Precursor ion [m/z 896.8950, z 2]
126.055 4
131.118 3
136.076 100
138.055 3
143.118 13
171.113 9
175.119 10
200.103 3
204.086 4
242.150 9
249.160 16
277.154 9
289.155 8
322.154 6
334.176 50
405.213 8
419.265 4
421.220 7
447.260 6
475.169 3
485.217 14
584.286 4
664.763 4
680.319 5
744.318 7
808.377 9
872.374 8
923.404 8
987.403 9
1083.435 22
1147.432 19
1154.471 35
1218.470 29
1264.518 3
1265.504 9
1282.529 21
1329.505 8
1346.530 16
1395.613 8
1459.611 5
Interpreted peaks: 175.119: y1+ +R | 322.154: y2+ +M(ox) | 485.217: y3+ +Y | 584.286: y4+ +V | 744.318: y5+ +C(cam) | 872.374: y6+ +Q | 987.403: y7+ +D | 1147.432: y8+ +C(cam) | 1218.470: y9+ +A | 1346.530: y10+ +Q | 1459.611: y11+ +L | 171.113: b2+ +GI | 334.176: b3+ +Y | 447.260: b4+ +L | 421.220: y3-CH4SO+ | 680.319: y5-CH4SO+ | 808.377: y6-CH4SO+ | 923.404: y7-CH4SO+ | 1083.435: y8-CH4SO+ | 1154.471: y9-CH4SO+ | 1282.529: y10-CH4SO+ | 1329.505: y10-NH3+ | 664.763: y10-H2O++ | 1395.613: y11-CH4SO+ | 143.118: a2+ | 419.265: a4+ | 200.103: int. QA | 242.150: int. LQ | 249.160: int. IY-CO | 277.154: int. IY | 405.213: int. YLQ | 136.076: Y immonium
Putative peptide: GIYLQAC(cam)DQC(cam)VYM(ox)R
Confidence in the match: confident, 99%
Also possible: none
Modifications: carbamidomethylation on C7, carbamidomethylation on C10 and oxidation on M13
Molecular formula: C75H117N21O24S3
Monoisotopic mass: 1791.7742 Da
Mass error: +0.7 ppm
Measured neutral mass: 1791.775 Da
Order not fixed by the main ion series: G1-I2

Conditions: Conditions of this sample: organism: Metallosphaera javensis and Candidatus Micrarchaeota ARM-1; material: whole cells; treatment: co-culture with symbiont ARM-1. Peptides were generated by digestion with trypsin. Instrument = Orbitrap Exploris 480; fragmentation = HCD.